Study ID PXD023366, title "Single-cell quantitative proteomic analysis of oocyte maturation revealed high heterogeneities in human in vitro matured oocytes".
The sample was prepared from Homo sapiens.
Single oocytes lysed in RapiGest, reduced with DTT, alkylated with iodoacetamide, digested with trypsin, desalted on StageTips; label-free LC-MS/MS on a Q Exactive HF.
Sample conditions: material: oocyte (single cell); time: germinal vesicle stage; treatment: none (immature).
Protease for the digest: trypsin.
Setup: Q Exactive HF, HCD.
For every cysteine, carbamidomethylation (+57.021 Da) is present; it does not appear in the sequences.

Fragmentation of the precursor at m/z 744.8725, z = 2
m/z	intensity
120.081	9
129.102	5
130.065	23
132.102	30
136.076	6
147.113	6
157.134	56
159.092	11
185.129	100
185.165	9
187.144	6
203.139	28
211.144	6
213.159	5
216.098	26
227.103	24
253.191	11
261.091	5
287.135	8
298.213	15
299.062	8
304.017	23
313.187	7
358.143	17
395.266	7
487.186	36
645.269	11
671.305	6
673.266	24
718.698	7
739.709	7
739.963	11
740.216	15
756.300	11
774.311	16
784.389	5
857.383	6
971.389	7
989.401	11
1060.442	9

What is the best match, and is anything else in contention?
1. AIIPEMEWTSQAL - 0.99

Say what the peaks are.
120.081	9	unassigned
129.102	5	unassigned
130.065	23	unassigned
132.102	30	y1
136.076	6	unassigned
147.113	6	unassigned
157.134	56	a2
159.092	11	immonium W
185.129	100	b2
185.165	9	unassigned
187.144	6	unassigned
203.139	28	y2
211.144	6	unassigned
213.159	5	unassigned
216.098	26	unassigned
227.103	24	unassigned
253.191	11	unassigned
261.091	5	unassigned
287.135	8	int. SQA
298.213	15	b3
299.062	8	unassigned
304.017	23	unassigned
313.187	7	y3-H2O
358.143	17	int. PEM
395.266	7	b4
487.186	36	int. PEME
645.269	11	unassigned
671.305	6	unassigned
673.266	24	int. PEMEW
718.698	7	unassigned
739.709	7	unassigned
739.963	11	unassigned
740.216	15	unassigned
756.300	11	unassigned
774.311	16	int. PEMEWT
784.389	5	b7
857.383	6	unassigned
971.389	7	unassigned
989.401	11	unassigned
1060.442	9	unassigned

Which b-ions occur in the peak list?
b2, b3, b4 and b7.

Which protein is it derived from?
Oocyte-expressed protein homolog (OOEP, A6NGQ2), residues 68 to 80.

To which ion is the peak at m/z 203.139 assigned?
m/z 203.139 is due to y2, that is, the last 2 residues (AL), charge 1+.